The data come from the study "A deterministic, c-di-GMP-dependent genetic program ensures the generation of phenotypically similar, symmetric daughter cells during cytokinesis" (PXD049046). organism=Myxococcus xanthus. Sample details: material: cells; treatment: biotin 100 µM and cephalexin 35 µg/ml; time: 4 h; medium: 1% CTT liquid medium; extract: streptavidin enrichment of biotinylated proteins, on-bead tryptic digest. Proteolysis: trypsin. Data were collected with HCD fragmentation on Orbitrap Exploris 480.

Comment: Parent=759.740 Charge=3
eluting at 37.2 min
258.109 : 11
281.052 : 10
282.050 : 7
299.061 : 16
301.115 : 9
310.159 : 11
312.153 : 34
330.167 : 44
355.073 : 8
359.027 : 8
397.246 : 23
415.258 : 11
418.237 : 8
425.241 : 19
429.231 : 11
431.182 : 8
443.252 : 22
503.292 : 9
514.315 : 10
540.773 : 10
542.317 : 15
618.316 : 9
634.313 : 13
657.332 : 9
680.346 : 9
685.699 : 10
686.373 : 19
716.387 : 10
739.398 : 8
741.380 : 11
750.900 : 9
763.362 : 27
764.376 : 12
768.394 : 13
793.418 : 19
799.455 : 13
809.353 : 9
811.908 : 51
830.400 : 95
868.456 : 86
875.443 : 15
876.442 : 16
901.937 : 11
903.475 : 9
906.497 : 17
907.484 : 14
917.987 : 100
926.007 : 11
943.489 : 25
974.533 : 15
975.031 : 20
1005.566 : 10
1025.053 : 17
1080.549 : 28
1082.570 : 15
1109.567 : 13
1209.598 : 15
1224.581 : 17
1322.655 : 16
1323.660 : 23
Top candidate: LDTIVLSNVLEHIPDDASAVR (almost certain, 99%)
Modified residues: none; Elemental formula: C99H165N27O34; Share of listed intensity explained: 61%; Backbone bonds with an ion: 14 of 20; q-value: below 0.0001; Precursor neutral mass: 2276.198 Da
Assigned peaks:
y5: 503.292
y6: 618.316
y8: 830.400
y9: 943.489
y10: 1080.549
y10(2+): 540.773
y11: 1209.598
y12: 1322.655
y14(2+): 768.394
y15(2+): 811.908
y16(2+): 868.456
y17(2+): 917.987
y18(2+): 974.533
y19(2+): 1025.053
y20(2+): 1082.570
b3: 330.167
b4: 443.252
b5: 542.317
b3-H2O: 312.153
b4-H2O: 425.241
a4: 415.258
y18(2+)+i: 975.031
y12+i: 1323.660